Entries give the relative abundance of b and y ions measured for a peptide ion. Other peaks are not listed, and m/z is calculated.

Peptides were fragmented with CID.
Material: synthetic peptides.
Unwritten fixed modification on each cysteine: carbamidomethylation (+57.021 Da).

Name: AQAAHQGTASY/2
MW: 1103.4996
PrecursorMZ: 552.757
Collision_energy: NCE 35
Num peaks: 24
182.081 19 y1
200.103 23 b2
269.113 56 y2
271.140 13 b3
340.150 11 y3
342.177 5 b4
383.186 5 b8++
417.691 8 y8++
418.704 18 b9++
441.198 3 y4
453.209 86 y9++
462.220 100 b10++
479.236 11 b5
498.219 5 y5
517.239 7 y10++
607.295 11 b6
626.278 10 y6
664.316 5 b7
763.337 15 y7
765.364 23 b8
834.374 22 y8
836.401 82 b9
905.411 79 y9
923.433 25 b10

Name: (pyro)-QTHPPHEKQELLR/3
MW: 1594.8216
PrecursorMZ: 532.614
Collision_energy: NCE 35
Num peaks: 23
175.119 2 y1
288.203 7 y2
341.159 2 b6++
350.146 30 b3
393.745 4 y6++
401.287 5 y3
405.680 2 b7++
447.199 2 b4
458.267 5 y7++
469.728 8 b8++
526.796 11 y8++
575.322 12 y9++
598.278 3 b10++
623.849 100 y10++
654.820 2 b11++
658.388 12 y5
681.310 6 b6
692.378 1 y11++
711.362 3 b12++
786.483 6 y6
810.353 4 b7
915.526 2 y7
938.448 1 b8

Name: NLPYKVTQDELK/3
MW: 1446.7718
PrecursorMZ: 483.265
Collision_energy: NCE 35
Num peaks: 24
147.113 2 y1
252.637 1 y4++
260.197 20 y2
308.676 5 b5++
316.666 4 y5++
358.211 30 b6++
367.190 26 y6++
389.239 7 y3
408.734 29 b7++
416.724 3 y7++
472.764 9 b8++
504.266 28 y4
530.277 6 b9++
562.303 2 y9++
594.798 11 b10++
610.830 14 y10++
616.345 11 b5
632.325 36 y5
651.340 5 b11++
667.372 100 y11++
715.414 16 b6
733.373 34 y6
816.461 3 b7
832.441 4 y7

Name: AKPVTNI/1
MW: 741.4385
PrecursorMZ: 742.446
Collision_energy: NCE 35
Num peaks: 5
347.193 7 y3
396.261 3 b4
497.308 5 b5
543.314 100 y5
611.351 5 b6

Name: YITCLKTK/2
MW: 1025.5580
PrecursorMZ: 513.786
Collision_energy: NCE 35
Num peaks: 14
248.160 6 y2
277.155 17 b2
376.255 14 y3
378.202 4 b3
432.255 6 y7++
440.733 1 b7++
489.340 6 y4
538.233 2 b4
649.370 11 y5
651.317 4 b5
750.418 100 y6
779.412 3 b6
863.502 4 y7
880.460 5 b7

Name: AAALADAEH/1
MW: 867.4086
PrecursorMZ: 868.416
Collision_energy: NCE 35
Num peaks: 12
285.119 8 y2
327.203 7 b4
356.156 18 y3
398.240 9 b5
471.183 24 y4
513.267 16 b6
542.221 37 y5
584.304 25 b7
655.305 29 y6
713.346 100 b8
726.342 45 y7
797.379 7 y8

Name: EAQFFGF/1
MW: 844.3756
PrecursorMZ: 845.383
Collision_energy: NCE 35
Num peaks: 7
329.146 9 b3
370.176 4 y3
476.214 17 b4
517.245 13 y4
623.282 100 b5
645.303 14 y5
680.304 50 b6

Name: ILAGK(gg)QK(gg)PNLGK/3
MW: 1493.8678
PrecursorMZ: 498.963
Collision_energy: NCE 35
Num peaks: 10
227.175 11 b2
298.213 1 b3
385.730 1 y6++
449.759 1 y7++
484.288 11 b7++
528.314 9 y5
570.828 2 y8++
599.339 10 y9++
634.857 100 y10++
691.399 15 y11++

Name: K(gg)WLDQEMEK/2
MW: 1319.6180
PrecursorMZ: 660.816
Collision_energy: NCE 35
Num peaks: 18
276.155 5 y2
390.166 3 y6++
393.201 1 b5++
407.196 13 y3
429.224 28 b2
457.722 1 b6++
523.242 4 b7++
536.238 10 y4
542.309 39 b3
587.763 6 b8++
664.297 3 y5
779.324 57 y6
785.394 8 b5
892.408 100 y7
914.437 11 b6
1045.477 10 b7
1078.487 15 y8
1174.520 13 b8

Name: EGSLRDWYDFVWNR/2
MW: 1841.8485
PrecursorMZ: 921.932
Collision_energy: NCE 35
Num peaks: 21
475.241 4 y3
543.289 4 b5
561.746 4 b9++
574.310 3 y4
658.315 16 b6
721.378 100 y5
728.841 2 y10++
785.383 2 y11++
828.900 3 y12++
836.405 7 y6
844.395 1 b7
857.410 62 y13++
999.468 7 y7
1007.458 3 b8
1122.485 80 b9
1185.548 27 y8
1269.553 4 b10
1300.575 10 y9
1368.622 9 b11
1554.701 2 b12
1668.744 3 b13

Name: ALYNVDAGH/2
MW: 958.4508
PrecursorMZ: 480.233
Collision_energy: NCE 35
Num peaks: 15
156.077 2 y1
185.128 47 b2
213.098 30 y2
284.135 8 y3
348.192 16 b3
388.172 71 y7++
399.162 53 y4
444.714 15 y8++
462.235 34 b4
498.231 19 y5
561.303 19 b5
612.274 32 y6
676.330 4 b6
747.367 1 b7
775.337 100 y7

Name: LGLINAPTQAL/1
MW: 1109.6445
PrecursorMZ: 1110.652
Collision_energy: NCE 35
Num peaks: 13
432.245 1 y4
511.324 7 b5
529.298 100 y5
582.361 16 b6
600.335 25 y6
679.414 5 b7
714.378 26 y7
780.461 2 b8
827.462 10 y8
908.520 41 b9
940.546 5 y9
979.557 77 b10
997.568 2 y10